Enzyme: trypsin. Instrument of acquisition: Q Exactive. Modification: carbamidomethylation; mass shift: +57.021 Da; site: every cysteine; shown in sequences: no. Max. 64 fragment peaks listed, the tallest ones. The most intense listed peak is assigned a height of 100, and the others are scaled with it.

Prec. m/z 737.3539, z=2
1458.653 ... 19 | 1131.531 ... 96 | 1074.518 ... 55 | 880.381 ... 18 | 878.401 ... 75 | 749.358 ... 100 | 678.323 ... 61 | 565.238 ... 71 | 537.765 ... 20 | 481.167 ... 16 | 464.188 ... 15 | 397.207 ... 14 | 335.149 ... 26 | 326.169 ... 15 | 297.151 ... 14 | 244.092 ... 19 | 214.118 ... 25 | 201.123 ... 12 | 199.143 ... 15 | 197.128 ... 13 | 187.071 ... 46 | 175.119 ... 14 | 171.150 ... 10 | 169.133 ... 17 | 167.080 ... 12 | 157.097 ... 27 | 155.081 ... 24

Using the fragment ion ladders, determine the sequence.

The precursor is at m/z 737.3539, its charge is 2+, and its neutral mass is 1472.693 Da.

Reading from the C-terminal end, the y series starts at water plus a proton (19.018):
y1 175.119: +156.101 = R
y2 335.149: +160.030 = C(+57.02)
y3 464.188: +129.039 = E
y4 565.238: +101.050 = T
y5 678.323: +113.085 = L/I
y6 749.358: +71.035 = A
y7 878.401: +129.043 = E
y9 1074.518: +196.117 = tentatively P + V, order unknown
y10 1131.531: +57.013 = G
From the end of the y ladder to the whole peptide (MH+): 342.17 = tentatively R + W, order unknown

b series, N-terminal end first, starting from the mass of a proton (1.007):
b? 157.097: +156.090 = tentatively R, or G + V, order unknown
b? 214.118: +57.021 = G

Joining the ladders at b 214.118 and y 1131.531: 129.06 = E

The steps fix {156.090}GEG{196.117}EALTECR, where a mass stands for residues that they leave open. L stands for leucine or isoleucine, which have the same mass.

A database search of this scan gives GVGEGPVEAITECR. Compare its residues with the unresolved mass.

GV weighs 156.090, for the gap of 156.090.
PV weighs 196.121, for the gap of 196.117.
Whole peptide: calculated 1472.693 Da, measured 1472.693.

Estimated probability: 0.99
Annotation:
- 175.119: y1
- 335.149: y2
- 464.188: y3
- 565.238: y4
- 678.323: y5
- 749.358: y6
- 878.401: y7
- 1074.518: y9
- 537.765: y9(2+)
- 1131.531: y10
- 157.097: b2
- 214.118: b3
- 155.081: internal-GP
- 169.133: internal-PV-28
- 187.071: internal-GE
- 197.128: internal-PV
- 244.092: internal-GEG
- 326.169: internal-PVE
- 397.207: internal-PVEA